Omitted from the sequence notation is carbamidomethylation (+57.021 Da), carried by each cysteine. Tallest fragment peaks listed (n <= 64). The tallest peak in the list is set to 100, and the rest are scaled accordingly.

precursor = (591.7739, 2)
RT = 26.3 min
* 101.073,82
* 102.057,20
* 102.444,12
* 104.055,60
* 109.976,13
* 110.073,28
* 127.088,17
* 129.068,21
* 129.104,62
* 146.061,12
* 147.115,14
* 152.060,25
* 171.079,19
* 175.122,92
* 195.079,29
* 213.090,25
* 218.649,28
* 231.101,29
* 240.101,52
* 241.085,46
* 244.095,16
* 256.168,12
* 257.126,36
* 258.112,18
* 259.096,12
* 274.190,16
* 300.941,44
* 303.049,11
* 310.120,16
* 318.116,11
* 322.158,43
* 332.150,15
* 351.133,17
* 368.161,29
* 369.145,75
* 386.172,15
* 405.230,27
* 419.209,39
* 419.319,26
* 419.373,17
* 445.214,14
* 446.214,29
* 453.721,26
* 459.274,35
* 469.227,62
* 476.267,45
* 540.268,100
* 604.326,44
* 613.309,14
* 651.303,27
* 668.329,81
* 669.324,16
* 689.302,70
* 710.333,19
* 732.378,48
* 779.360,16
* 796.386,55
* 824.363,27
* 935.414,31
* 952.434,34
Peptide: EEQQQAFM[Oxidation]R
Certainty: very strong, 99%
Modified residues: oxidation on M8 | Elemental formula: C48H75N15O18S | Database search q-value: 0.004 | Stretches of unproven order: none
Assignments: imm. Q (101.073), a1 (102.057), imm. M (104.055), y1 (175.122), a2 (231.101), b2-H2O (241.085), b2 (259.096), y2 (322.158), internal-EQQ-H2O (368.161), b3-H2O (369.145), internal-EQQ (386.172), y3-CH4SO (405.230), y3 (469.227), y4-CH4SO (476.267), y4 (540.268), y5-CH4SO (604.326), y5-NH3 (651.303), y5 (668.329), y6-NH3 (779.360), y6 (796.386)

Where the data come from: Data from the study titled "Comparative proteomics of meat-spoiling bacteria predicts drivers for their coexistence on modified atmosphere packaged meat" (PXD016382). Recorded for this sample: material: bacterial cells; medium: meat simulation medium; time: exponential growth phase. Protease: trypsin. Instrument used: Q Exactive HF-X. Fragmentation used: HCD.